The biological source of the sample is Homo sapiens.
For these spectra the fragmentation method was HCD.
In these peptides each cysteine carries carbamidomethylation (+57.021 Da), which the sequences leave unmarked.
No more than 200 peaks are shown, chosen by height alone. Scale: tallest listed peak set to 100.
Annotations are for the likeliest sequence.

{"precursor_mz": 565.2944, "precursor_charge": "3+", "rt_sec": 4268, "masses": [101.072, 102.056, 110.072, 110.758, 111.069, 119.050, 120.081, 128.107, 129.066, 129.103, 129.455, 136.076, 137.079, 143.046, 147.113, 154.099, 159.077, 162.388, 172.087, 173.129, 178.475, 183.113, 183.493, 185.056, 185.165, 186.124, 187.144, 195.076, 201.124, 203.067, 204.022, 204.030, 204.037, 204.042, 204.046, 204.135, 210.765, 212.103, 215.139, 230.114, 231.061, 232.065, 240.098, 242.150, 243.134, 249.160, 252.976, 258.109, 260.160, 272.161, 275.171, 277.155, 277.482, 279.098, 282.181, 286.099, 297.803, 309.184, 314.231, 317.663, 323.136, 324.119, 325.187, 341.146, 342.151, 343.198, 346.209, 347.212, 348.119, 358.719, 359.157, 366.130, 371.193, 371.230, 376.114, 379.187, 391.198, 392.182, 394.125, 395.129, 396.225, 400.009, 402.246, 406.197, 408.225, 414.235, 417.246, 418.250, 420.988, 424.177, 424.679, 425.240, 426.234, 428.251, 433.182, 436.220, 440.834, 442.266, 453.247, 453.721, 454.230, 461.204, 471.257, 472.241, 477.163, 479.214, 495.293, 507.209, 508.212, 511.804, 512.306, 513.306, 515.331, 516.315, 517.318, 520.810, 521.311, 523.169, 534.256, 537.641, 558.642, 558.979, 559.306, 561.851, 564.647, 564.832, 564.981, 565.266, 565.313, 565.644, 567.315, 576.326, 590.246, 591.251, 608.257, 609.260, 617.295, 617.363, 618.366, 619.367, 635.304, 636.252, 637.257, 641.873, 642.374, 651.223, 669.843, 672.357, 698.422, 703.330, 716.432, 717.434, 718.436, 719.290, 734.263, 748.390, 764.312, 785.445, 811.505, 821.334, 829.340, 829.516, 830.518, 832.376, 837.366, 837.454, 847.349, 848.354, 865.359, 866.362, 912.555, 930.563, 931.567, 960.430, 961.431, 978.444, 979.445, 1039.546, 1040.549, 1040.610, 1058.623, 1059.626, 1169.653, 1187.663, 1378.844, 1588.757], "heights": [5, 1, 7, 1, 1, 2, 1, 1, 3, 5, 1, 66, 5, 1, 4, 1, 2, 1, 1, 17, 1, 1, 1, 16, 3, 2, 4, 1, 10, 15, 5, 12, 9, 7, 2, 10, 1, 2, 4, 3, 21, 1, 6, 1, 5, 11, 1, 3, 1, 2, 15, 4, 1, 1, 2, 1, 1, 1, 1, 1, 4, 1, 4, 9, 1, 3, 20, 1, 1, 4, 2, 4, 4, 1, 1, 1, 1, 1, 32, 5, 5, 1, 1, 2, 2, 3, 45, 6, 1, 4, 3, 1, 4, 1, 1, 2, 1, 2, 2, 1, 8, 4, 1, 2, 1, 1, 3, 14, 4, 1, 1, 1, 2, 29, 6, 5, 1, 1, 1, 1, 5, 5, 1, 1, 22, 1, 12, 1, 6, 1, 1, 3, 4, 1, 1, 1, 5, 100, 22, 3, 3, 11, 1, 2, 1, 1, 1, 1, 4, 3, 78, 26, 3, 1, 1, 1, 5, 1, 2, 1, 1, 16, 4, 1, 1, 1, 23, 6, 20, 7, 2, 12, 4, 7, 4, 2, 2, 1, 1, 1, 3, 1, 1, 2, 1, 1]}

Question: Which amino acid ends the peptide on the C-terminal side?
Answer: The residue is lysine (K).

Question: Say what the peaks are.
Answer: y1 +K (147.11), y2 +G (204.14), y3 +A (275.17), y4 +A (346.21), y5 +A (417.25), y6 +V (516.32), y7 +T (617.36), y7^2+ (309.18), y8 +V (716.43), y8^2+ (358.72), y9 +L (829.52), y10 +T (930.56), y11 +Q (1058.62), y12 +E (1187.66), b2 +DD (231.06), b3 +Y (394.13), b4 +I (507.21), b5 +E (636.25), b6 +Q (764.31), b7 +T (865.36), b8 +L (978.44), y1-18 (129.10), y2-18 (186.12), y8-18 (698.42), y9-18 (811.51), y10-18 (912.56), y11-18 (1040.61), y11-18^2+ (520.81), y12-18 (1169.65), y13-18^2+ (641.87), b3-18 (376.11), b7-18 (847.35), b8-18 (960.43), a2 (203.07), a3 (366.13), a4 (479.21), a5 (608.26), a7 (837.37), int(AG) (129.07), int(VT-28) (173.13), int(VT-18) (183.11), int(TL-28) (187.14), int(VT) (201.12), int(QT-18) (212.10), int(TL) (215.14), int(QT) (230.11), int(EQ-18) (240.10), int(VAA) (242.15), int(IE) (243.13), int(YI-28) (249.16), int(EQ) (258.11), int(TVA) (272.16), int(YI) (277.16), int(DY) (279.10), int(QTL-18) (325.19), int(EQT-18) (341.15), int(QTL) (343.20), int(EQT) (359.16), int(IEQ) (371.19), int(VTVA) (371.23), int(DYI) (392.18), int(YIE) (406.20), int(QTLV) (442.27), int(IEQT) (472.24), int(YIEQ) (534.26), imm(Q) (101.07), imm(E) (102.06), imm(Y) (136.08), imm(Y) iso1 (137.08), b2 iso1 (232.07), int(EQT-18) iso1 (342.15), y4 iso1 (347.21), b3 iso1 (395.13), y5 iso1 (418.25), b4 iso1 (508.21), y6 iso1 (517.32), y11-18^2+ iso1 (521.31), a5 iso1 (609.26), y7 iso1 (618.37), y7 iso2 (619.37), b5 iso1 (637.26), y13-18^2+ iso1 (642.37), y8 iso1 (717.43), y8 iso2 (718.44), y9 iso1 (830.52), b7-18 iso1 (848.35), b7 iso1 (866.36), y10 iso1 (931.57), b8-18 iso1 (961.43), b8 iso1 (979.45), y11 iso1 (1059.63)

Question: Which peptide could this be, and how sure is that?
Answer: DDYIEQTLVTVAAAGK
Probability: 99%

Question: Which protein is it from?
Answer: Transcriptional repressor protein YY1 (YY1, P25490), residues 143 to 158.

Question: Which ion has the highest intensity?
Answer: Ion y7 is the peak at m/z 617.363: the last 7 residues (TVAAAGK), charge 1+.